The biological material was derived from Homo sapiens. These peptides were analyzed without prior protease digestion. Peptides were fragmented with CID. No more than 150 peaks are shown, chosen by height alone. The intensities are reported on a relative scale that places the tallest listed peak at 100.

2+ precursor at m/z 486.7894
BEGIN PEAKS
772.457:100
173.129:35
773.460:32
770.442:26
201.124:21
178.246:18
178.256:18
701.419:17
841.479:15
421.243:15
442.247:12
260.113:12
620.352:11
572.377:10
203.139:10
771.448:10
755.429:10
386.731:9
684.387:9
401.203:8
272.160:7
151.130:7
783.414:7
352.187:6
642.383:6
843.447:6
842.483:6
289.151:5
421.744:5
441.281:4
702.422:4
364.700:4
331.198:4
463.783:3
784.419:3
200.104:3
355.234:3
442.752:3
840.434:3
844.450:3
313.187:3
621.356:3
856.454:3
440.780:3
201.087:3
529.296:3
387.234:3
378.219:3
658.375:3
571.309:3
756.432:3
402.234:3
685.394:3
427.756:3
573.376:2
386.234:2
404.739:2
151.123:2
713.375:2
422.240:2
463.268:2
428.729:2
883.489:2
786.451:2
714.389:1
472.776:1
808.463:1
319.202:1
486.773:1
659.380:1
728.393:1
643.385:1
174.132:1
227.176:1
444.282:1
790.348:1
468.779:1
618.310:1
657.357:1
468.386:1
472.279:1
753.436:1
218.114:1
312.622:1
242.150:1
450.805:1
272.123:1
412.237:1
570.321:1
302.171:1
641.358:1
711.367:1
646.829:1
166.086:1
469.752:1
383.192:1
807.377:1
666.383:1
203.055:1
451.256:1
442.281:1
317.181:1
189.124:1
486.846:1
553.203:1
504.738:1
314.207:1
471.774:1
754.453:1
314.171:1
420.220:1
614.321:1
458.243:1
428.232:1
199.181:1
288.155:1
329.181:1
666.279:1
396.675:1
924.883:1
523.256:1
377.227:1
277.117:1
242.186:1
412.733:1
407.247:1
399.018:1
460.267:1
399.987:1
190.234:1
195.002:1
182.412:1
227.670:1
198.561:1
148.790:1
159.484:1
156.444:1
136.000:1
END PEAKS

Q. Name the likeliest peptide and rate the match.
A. SLAEKIQAL (99%)

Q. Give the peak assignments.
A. 203.14 [y2], 331.20 [y3], 444.28 [y4], 572.38 [y5], 701.42 [y6], 772.46 [y7], 386.73 [y7++], 201.12 [b2], 272.16 [b3], 401.20 [b4], 529.30 [b5], 642.38 [b6], 770.44 [b7], 841.48 [b8], 421.24 [b8++], 313.19 [y3-H2O], 314.17 [y3-NH3], 684.39 [y6-NH3], 754.45 [y7-H2O], 755.43 [y7-NH3], 378.22 [y7-NH3++], 383.19 [b4-H2O], 412.24 [b8-H2O++], 412.73 [b8-NH3++], 173.13 [a2], 200.10 [QA internal], 201.09 [AE internal], 242.15 [IQ internal], 242.19 [KI internal], 329.18 [AEK internal], 441.28 [KIQA internal], 174.13 [a2 M+1], 387.23 [y7++ M+1], 421.74 [b8++ M+1], 442.28 [KIQA internal M+1], 573.38 [y5 M+1], 643.39 [b6 M+1], 685.39 [y6-NH3 M+1], 702.42 [y6 M+1], 756.43 [y7-NH3 M+1], 771.45 [b7 M+1], 773.46 [y7 M+1], 842.48 [b8 M+1]

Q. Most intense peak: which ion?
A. m/z 772.457 corresponds to y7, i.e. the last 7 residues (AEKIQAL), charge 1+.

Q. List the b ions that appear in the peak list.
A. b2, b3, b4, b5, b6, b7 and b8.

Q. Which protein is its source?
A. Ankyrin repeat and SOCS box protein 6 (ASB6, Q9NWX5), residues 353 to 361.

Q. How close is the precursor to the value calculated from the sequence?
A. Theoretical m/z = 486.7898, thus error = -0.9 ppm.